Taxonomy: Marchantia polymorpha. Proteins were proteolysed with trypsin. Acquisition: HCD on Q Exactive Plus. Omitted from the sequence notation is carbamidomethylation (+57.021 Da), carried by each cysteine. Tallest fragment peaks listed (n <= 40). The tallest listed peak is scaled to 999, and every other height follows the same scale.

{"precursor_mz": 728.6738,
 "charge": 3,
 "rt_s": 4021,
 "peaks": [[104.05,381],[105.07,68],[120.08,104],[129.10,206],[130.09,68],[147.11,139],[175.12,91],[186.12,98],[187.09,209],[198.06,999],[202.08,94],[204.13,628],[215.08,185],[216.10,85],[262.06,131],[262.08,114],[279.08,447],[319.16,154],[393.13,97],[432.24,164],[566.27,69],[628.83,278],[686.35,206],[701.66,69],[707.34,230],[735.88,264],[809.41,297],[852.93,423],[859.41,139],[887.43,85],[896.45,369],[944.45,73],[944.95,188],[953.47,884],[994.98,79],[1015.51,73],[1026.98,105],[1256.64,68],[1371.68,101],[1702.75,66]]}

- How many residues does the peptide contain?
  The peptide has 19 residues.

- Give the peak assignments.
    147.11 y1
  204.13 y2
  319.16 y3
  432.24 y4
  859.41 y8
  1015.51 y9
  628.83 y11^2+
  1371.68 y12
  686.35 y12^2+
  735.88 y13^2+
  809.41 y14^2+
  852.93 y15^2+
  896.45 y16^2+
  953.47 y17^2+
  1026.98 y18^2+
  279.08 b2
  393.13 b3
  129.10 y1-H2O
  130.09 y1-NH3
  186.12 y2-H2O
  887.43 y16-H2O^2+
  944.45 y17-H2O^2+
  944.95 y17-NH3^2+
  994.98 y18-CH4SO^2+
  215.08 b2-CH4SO
  707.34 parent-CH4SO^3+
  202.08 int. NS
  216.10 int. QS
  262.08 int. M(+15.99)N
  104.05 Imm-M
  120.08 Imm-F

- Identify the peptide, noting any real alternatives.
  * MM(+15.99)NSSFVDLQRPQSDLDGK	0.90
* M(+15.99)MNSSFVDLQRPQSDLDGK	0.05
Localization is not certain.

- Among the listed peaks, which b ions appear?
  b2 and b3.

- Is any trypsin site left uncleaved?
  There are none.

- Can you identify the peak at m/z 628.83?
  What appears at m/z 628.83 is y11^2+, namely the last 11 residues (LQRPQSDLDGK), charge 2+.